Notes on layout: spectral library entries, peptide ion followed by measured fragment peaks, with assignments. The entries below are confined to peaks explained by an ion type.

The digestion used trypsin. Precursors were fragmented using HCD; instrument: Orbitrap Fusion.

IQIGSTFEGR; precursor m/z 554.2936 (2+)
120.080 8 immonium F
143.117 5 IG-CO internal
171.112 5 IG internal
175.118 7 y1
214.154 10 a2
225.122 28 b2-NH3
232.139 9 y2
242.149 96 b2
355.232 4 b3
361.181 3 y3
488.744 12 y9-H2O++
508.249 5 y4
609.296 7 y5
696.328 9 y6
735.339 2 y7-H2O
753.349 62 y7
848.421 3 y8-H2O
849.414 2 y8-NH3
866.432 100 y8
977.464 9 y9-NH3
994.489 4 y9
How sure: firm

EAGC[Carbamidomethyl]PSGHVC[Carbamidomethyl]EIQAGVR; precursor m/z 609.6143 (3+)
173.092 22 a2
175.119 14 y1
183.077 17 b2-H2O
201.087 7 b2
257.125 33 QAG internal
379.173 11 PSGH internal
402.247 12 y4
478.241 11 PSGHV internal
530.305 16 y5
584.799 10 y10++
613.309 10 y11++
643.389 8 y6
656.826 12 y12++
696.346 7 y13-H2O++
705.352 100 y13++
772.432 8 y7
813.878 18 y15++
932.462 36 y8
1031.529 23 y9
How sure: firm